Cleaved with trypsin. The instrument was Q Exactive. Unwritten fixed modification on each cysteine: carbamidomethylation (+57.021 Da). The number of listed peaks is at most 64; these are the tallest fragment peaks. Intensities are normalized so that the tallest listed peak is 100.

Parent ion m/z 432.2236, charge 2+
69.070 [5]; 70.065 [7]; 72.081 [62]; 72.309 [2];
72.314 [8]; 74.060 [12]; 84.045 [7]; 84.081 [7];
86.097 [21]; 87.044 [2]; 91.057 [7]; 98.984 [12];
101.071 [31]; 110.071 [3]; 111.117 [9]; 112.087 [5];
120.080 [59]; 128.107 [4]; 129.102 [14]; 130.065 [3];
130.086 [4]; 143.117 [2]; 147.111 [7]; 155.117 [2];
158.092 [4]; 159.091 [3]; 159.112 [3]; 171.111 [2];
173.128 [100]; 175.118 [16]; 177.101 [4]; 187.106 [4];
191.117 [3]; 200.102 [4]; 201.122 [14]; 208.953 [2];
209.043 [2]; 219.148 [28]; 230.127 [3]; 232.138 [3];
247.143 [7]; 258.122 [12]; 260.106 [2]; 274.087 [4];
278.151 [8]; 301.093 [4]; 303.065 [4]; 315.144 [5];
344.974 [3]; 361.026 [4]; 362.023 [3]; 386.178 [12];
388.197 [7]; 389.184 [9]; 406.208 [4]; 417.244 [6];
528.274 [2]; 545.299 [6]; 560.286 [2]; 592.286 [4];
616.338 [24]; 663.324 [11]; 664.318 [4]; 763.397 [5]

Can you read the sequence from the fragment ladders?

The precursor's neutral mass is 862.433 Da, given m/z 432.2236 and charge 2+.

Here is the y series, read from the C-terminus and starting from water plus a proton (19.018):
y1 147.111: +128.093 = K
y2 278.151: +131.040 = M
y3 406.208: +128.057 = Q
y4 592.286: +186.078 = W
y5 663.324: +71.038 = A
Last y ion to whole peptide (MH+): 200.12 = a gap (could be L/I + S, or T + V, in either order)

Result: {200.12}AWQMK, incomplete where a mass is shown.

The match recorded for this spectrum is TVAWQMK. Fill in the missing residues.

200.12: TV, 200.116 by calculation
Whole peptide: calculated 862.437 Da, measured 862.433.

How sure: 0.99
Assigned peaks:
- immonium V, 72.081
- a1, 74.060
- immonium Q-NH3, 84.045
- immonium K-NH3, 84.081
- immonium Q, 101.071
- y1-H2O, 129.102
- y1-NH3, 130.086
- y1, 147.111
- immonium W, 159.091
- a2, 173.128
- b2, 201.122
- y2, 278.151
- internal-AWQ, 386.178
- y3-H2O, 388.197
- y3-NH3, 389.184
- y3, 406.208
- y4, 592.286
- y5, 663.324